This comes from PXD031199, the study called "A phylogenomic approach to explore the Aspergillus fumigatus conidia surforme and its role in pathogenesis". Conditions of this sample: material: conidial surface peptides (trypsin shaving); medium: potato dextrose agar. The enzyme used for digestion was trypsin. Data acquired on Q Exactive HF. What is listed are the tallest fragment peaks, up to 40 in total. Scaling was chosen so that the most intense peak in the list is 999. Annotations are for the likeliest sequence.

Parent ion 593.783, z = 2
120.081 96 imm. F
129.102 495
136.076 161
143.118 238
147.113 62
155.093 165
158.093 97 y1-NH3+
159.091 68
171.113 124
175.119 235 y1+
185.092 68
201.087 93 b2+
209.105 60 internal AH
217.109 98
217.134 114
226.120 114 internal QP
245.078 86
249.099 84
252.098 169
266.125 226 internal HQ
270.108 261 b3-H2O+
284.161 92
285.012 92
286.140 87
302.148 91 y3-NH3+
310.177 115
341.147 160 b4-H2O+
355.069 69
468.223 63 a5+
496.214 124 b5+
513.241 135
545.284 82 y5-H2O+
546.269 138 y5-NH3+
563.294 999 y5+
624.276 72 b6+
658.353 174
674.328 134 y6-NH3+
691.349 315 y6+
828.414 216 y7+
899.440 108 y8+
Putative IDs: {"(ac)-ASSAHQPFGSR": "99%"}
Modifications: acetylation on the N-terminus
Theoretical neutral mass: 1185.5527 Da
Explained intensity: 58%
Bonds covered: 6 of 10
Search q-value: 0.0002
Order not fixed by the main ion series: A1-S2, P7-S10